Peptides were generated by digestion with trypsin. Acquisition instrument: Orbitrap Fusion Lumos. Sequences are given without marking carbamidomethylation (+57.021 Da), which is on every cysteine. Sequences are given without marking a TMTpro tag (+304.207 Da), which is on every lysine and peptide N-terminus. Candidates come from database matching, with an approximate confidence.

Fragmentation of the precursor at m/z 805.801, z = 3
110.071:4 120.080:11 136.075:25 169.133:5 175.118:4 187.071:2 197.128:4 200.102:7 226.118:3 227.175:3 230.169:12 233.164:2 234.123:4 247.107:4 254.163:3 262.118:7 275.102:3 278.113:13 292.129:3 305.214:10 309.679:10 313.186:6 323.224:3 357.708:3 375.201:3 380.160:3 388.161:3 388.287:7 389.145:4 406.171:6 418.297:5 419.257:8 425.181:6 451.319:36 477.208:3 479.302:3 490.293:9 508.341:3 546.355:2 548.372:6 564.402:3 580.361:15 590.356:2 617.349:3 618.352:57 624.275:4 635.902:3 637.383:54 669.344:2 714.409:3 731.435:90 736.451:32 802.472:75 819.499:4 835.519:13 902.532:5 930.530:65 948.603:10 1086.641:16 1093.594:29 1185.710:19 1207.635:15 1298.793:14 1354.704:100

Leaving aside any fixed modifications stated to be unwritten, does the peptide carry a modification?
No reportable modification.

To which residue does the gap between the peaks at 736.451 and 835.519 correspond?
The gap amounts to 99.068; the matching residue is valine (V) at residue mass 99.068.

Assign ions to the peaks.
451.319 [y1+ +K] | 580.361 [y2+ +E] | 637.383 [y3+ +G] | 736.451 [y4+ +V] | 835.519 [y5+ +V] | 948.603 [y6+ +L] | 419.257 [b1+ +N] | 490.293 [b2+ +A] | 618.352 [b3+ +Q] | 731.435 [b4+ +L] | 802.472 [b5+ +A] | 930.530 [b6+ +Q] | 1093.594 [b7+ +Y] | 1207.635 [b8+ +N] | 1354.704 [b9+ +F] | 714.409 [b4-NH3+] | 590.356 [a3+] | 902.532 [a6+] | 187.071 [internal GE] | 200.102 [internal AQ] | 227.175 [internal IL] | 234.123 [internal NF-CO] | 262.118 [internal NF] | 278.113 [internal YN] | 292.129 [internal QY] | 313.186 [internal AQL] | 375.201 [internal NFI] | 406.171 [internal QYN] | 425.181 [internal YNF] | 477.208 [internal AQYN] | 120.080 [immonium F] | 136.075 [immonium Y] | 305.214 [cleaved tag]

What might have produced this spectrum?
NAQLAQYNFILVVGEK
Assignment confidence: firm

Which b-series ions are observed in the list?
b1, b2, b3, b4, b5, b6, b7, b8 and b9.

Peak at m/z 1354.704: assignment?
m/z 1354.704 is b9+: the first 9 residues (NAQLAQYNF), charge 1+.